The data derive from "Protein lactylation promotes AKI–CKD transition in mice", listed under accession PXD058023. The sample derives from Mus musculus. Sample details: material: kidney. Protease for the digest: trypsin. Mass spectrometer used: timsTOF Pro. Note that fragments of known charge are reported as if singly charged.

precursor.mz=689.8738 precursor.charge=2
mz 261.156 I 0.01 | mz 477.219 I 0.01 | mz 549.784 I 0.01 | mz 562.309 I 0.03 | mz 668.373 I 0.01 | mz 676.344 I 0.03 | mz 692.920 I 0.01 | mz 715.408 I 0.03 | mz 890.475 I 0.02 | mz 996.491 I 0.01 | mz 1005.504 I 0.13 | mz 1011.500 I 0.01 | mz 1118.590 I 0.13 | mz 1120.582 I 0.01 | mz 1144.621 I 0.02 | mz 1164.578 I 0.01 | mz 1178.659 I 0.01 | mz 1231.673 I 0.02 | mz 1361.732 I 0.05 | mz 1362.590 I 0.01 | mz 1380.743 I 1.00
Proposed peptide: FLIDK[hydroxyisobutyryl]NGC[Carbamidomethyl]VVK
Probability correct: 90%
PTMs: hydroxyisobutyrylation on K5 and carbamidomethylation on C8
Precursor mass error: +0.3 ppm
Bond coverage: 6 of 10
Source protein: Phospholipid hydroperoxide glutathione peroxidase GPX4 (Gpx4, O70325)
Location: 168-178
Organism: Mus musculus
Order not fixed by the main ion series: G7-K11
What each peak is: 562.309 = y5 | 676.344 = y6 +N | 890.475 = y7 +K[hydroxyisobutyryl] | 1005.504 = y8 +D | 1118.590 = y9 +I | 1231.673 = y10 +L | 261.156 = b2 +FL